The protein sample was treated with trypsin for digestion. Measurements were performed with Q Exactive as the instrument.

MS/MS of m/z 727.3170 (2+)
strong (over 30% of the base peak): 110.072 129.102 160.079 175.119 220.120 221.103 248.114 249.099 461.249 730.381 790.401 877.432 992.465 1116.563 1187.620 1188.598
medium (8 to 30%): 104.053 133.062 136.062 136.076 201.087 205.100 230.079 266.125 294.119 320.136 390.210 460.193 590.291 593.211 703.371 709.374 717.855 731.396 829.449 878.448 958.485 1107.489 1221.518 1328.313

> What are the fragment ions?
y1 +R 175.119 | y3 +SQ 390.210 | y4 +A 461.249 | y5 +E 590.291 | y6 +L 703.371 | y7 +S 790.401 | y8 +S 877.432 | y9 +D 992.465 | y10 +D 1107.489 | y11 +N 1221.518 | a2 205.100 | immonium M 104.053

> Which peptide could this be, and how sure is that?
MTNDDSSLEASQR (99%)

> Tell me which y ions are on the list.
y1, y3, y4, y5, y6, y7, y8, y9, y10 and y11.

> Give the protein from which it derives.
Kynurenine 3-monooxygenase (nic-3, Q7S3C9), residues 364 to 376.